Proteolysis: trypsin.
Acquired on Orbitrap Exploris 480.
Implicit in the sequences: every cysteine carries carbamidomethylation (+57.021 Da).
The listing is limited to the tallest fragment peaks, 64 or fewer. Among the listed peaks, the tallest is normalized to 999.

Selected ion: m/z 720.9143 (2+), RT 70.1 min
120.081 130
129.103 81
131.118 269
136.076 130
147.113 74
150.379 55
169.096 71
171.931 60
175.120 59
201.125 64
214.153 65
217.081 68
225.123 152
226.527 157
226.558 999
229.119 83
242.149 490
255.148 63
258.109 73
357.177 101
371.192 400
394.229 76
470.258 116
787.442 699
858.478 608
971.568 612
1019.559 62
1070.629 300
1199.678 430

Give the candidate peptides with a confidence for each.
LQEVIAPAVFTPR - confident, 99%

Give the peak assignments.
175.120 (y1) | 787.442 (y7) | 394.229 (y7^2) | 858.478 (y8) | 971.568 (y9) | 1070.629 (y10) | 1199.678 (y11) | 242.149 (b2) | 371.192 (b3) | 470.258 (b4) | 255.148 (y2-NH3) | 225.123 (b2-NH3) | 214.153 (a2) | 169.096 (int(AP)) | 201.125 (int(EV-CO)) | 229.119 (int(EV)) | 258.109 (int(QE)) | 357.177 (int(QEV)) | 120.081 (immonium F)